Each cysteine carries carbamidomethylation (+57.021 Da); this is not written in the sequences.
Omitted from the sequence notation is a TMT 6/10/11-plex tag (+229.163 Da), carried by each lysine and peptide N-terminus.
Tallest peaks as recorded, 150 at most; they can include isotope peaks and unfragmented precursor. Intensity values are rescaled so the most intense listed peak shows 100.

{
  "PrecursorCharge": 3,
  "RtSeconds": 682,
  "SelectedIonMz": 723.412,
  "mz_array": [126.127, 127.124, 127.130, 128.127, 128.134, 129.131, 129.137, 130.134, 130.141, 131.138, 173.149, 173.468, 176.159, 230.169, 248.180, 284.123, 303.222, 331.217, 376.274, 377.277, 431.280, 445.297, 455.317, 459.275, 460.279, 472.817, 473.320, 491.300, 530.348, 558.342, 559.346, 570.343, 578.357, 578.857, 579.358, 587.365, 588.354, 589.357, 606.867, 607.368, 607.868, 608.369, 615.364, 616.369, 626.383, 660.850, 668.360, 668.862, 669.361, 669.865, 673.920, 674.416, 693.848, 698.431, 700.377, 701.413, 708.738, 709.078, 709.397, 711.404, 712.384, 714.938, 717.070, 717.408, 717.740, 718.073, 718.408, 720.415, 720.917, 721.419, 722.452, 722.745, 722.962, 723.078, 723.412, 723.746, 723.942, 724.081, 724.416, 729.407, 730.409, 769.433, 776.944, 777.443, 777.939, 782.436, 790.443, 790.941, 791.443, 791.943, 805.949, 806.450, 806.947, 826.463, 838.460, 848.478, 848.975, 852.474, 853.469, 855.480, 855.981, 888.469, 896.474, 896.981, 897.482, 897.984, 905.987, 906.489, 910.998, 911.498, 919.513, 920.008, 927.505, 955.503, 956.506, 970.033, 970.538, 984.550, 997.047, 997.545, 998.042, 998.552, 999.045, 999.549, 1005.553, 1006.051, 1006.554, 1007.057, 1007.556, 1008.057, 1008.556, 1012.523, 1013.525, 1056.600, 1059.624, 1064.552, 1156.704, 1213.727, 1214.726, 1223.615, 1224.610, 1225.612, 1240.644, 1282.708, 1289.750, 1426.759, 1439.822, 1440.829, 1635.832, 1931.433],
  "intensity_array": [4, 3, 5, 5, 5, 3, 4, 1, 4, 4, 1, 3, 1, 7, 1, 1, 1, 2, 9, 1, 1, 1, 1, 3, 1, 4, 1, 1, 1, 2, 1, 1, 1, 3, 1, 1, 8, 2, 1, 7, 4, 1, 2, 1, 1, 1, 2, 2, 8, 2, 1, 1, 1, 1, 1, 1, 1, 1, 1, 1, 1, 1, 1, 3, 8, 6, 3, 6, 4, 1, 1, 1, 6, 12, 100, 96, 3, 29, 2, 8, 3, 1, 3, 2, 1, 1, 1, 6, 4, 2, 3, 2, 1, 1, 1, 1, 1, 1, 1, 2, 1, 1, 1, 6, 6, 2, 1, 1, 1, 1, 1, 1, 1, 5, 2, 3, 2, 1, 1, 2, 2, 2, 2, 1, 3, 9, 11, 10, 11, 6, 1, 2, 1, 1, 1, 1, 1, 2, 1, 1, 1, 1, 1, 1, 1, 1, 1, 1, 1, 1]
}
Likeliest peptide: TQVGNPEGPNKPN[Deamidated]K
ID confidence: 99%
Other possibilities: n/a
PTMs: deamidation on N13 | Molecular formula: C86[13C]12H161N22[15N]3O29 | Precursor neutral mass: 2167.214 Da | Residues whose order the peaks leave open: P9-N10
Fragment matches: 723.412 is precursor^3, 723.746 is precursor^3 iso1, 724.081 is precursor^3 iso2, 376.274 is y1, 729.407 is b5, 717.740 is precursor-NH3^3, 588.354 is y3, 230.169 is whole tag, 607.368 is y7^2, 896.981 is b13^2, 790.941 is b11^2, 897.482 is b13^2 iso1, 720.415 is y9^2, 718.073 is precursor-NH3^3 iso1, 128.127 is tag reporter, 127.130 is tag reporter, 128.134 is tag reporter, 955.503 is b7, 131.138 is tag reporter, 126.127 is tag reporter, 607.868 is y7^2 iso1, 129.137 is tag reporter, 130.141 is tag reporter, 791.443 is b11^2 iso1, 720.917 is y9^2 iso1, 805.949 is y11^2, 127.124 is tag reporter, 129.131 is tag reporter, 578.857 is y6^2, 730.409 is b5 iso1, 459.275 is b2, 717.408 is precursor-H2O^3, 718.408 is precursor-NH3^3 iso2, 806.450 is y11^2 iso1, 558.342 is b3, 615.364 is b4, 956.506 is b7 iso1, 855.480 is y12^2, 1012.523 is b8, 724.416 is precursor^3 iso3, 1213.727 is y7, 589.357 is y3 iso1, 897.984 is b13^2 iso2, 791.943 is b11^2 iso2, 331.217 is b1, 1224.610 is b10 iso1, 491.300 is y2, 855.981 is y12^2 iso1, 919.513 is y13^2, 910.998 is y13-NH3^2, 1223.615 is b10, 701.413 is a5, 530.348 is a3, 587.365 is a4, 1439.822 is y9, 579.358 is y6^2 iso1, 920.008 is y13^2 iso1, 377.277 is y1 iso1, 1013.525 is b8 iso1, 927.505 is a7, 1225.612 is b10 iso2, 608.369 is y7^2 iso2, 570.343 is y6-NH3^2, 1214.726 is y7 iso1, 721.419 is y9^2 iso2, 1156.704 is y6, 911.498 is y13-NH3^2 iso1, 852.474 is int. PEGPNK, 303.222 is a1, 806.947 is y11^2 iso2, 712.384 is b5-NH3, 711.404 is b5-H2O, 284.123 is int. PEG, 559.346 is b3 iso1, 626.383 is int. GPNK, 888.469 is b13-NH3^2, 460.279 is b2 iso1, 130.134 is tag reporter, 616.369 is b4 iso1, 431.280 is a2, 826.463 is b6, 455.317 is int. KP, 1440.829 is y9 iso1

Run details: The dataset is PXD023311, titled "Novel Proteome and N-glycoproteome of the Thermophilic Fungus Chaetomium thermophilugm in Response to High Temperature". Origin (species): Thermochaetoides thermophila. Conditions of this sample: strain: CGMCC 3.17990; material: mycelium; medium: CCM medium; time: 3 days growth; temperature: 30, 50 and 55 °C mixed in one TMT set; fraction: 17. The proteins were cleaved with trypsin. Measured on Q Exactive Plus (HCD).